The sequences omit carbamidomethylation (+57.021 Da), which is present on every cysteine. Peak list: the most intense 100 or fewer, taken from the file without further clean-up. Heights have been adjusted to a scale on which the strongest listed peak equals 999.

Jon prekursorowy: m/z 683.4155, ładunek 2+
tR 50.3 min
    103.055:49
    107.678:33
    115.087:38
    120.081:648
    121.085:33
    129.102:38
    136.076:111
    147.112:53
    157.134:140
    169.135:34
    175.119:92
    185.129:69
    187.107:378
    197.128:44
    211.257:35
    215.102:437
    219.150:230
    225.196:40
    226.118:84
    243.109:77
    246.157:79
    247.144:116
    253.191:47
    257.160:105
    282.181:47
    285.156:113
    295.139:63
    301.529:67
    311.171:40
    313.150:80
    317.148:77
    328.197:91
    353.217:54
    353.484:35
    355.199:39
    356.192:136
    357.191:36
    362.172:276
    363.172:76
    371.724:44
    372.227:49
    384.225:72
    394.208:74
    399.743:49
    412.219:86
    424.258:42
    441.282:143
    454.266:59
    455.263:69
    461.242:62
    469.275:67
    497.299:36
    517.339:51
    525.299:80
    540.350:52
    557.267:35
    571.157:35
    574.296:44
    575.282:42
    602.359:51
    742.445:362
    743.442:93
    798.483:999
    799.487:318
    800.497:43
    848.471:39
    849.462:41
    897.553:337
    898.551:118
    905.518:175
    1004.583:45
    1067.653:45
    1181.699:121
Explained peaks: 175.119 y1, 246.157 y2, 602.359 y6, 798.483 y8, 399.743 y8^2, 897.553 y9, 1067.653 y11, 1181.699 y13, 185.129 b2, 356.192 b5, 469.275 b6, 328.197 y3-NH3, 497.299 y10-NH3^2, 157.134 a2, 441.282 a6, 285.156 internal LGGG, 355.199 internal PVSA, 454.266 internal PVSAV, 799.487 y8 isotope, 800.497 y8 2nd isotope, 898.551 y9 isotope
Ranking:
  ALGGGIVPVSAVVAR (0.99)
Mods: none; Calculated monoisotopic mass: 1364.8140 Da; Precursor mass error: +1.8 ppm; Matched intensity: 38%; Bonds covered: 8 of 14; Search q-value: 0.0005; Protein: ornithine aminotransferase (rocD, A0ABY6IER2); Location: 264-278; Residues the ladder does not order: A1-L2, P8-V9, S10-V13
Likely interfering peptide: DVFVYPQSVIAK, charge 2, m/z 683.38; its peaks: 147.112 y1, 215.102 b2, 362.172 b3, 461.242 b4, 742.445 y7, 1004.583 y9

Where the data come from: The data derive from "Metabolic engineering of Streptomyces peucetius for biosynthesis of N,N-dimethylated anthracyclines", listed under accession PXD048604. This sample is of Streptomyces peucetius subsp. caesius origin. Enzyme: trypsin. Acquisition: HCD on Q Exactive HF.